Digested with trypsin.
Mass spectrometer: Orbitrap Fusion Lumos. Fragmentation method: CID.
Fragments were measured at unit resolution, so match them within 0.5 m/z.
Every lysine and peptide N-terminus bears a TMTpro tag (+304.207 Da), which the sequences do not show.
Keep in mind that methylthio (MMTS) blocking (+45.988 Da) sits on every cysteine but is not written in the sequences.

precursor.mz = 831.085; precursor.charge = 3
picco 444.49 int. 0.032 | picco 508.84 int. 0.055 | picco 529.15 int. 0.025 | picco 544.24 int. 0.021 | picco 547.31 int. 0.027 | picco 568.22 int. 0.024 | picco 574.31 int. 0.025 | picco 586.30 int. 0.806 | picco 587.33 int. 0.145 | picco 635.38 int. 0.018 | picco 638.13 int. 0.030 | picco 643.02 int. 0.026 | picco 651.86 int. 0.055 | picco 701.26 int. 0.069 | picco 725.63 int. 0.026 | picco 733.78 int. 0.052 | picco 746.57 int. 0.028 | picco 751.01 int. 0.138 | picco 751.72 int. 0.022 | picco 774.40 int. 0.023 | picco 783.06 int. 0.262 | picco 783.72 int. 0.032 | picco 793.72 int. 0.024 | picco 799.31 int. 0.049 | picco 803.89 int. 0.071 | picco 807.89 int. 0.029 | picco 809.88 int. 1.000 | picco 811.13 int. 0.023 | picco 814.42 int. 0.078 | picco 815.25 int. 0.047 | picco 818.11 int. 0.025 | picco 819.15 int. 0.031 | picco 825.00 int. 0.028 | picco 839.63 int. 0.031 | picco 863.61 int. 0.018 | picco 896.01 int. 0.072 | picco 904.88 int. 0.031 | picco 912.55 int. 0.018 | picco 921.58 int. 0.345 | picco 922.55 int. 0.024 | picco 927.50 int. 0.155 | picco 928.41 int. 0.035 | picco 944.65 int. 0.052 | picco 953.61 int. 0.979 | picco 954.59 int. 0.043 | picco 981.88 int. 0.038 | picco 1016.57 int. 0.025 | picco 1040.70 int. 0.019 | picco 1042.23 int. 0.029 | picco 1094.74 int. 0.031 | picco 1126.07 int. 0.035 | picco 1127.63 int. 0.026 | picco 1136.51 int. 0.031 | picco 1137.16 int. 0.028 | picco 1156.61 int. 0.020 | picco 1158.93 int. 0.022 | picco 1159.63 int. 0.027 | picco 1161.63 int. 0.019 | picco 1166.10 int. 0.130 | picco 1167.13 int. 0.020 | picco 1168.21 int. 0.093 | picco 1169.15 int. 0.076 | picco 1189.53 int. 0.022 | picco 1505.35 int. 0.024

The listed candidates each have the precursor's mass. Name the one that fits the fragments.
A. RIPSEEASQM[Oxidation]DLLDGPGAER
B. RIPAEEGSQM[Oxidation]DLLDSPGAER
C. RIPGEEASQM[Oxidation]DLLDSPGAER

A, namely RIPSEEASQM[Oxidation]DLLDGPGAER.

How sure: high
Ions assigned: 508.84 -> b6 2+ | 529.15 -> y5 | 568.22 -> y6-H2O | 574.31 -> b2 | 586.30 -> y6 | 587.33 -> y6 13C | 651.86 -> b9 2+ | 701.26 -> y7 | 725.63 -> b10 2+ | 783.06 -> b11 2+ | 814.42 -> y8 | 815.25 -> y8 13C | 839.63 -> b12 2+ | 896.01 -> b13 2+ | 927.50 -> y9 | 928.41 -> y9 13C | 953.61 -> b14 2+ | 1016.57 -> b6 | 1094.74 -> b18 2+ | 1189.53 -> y11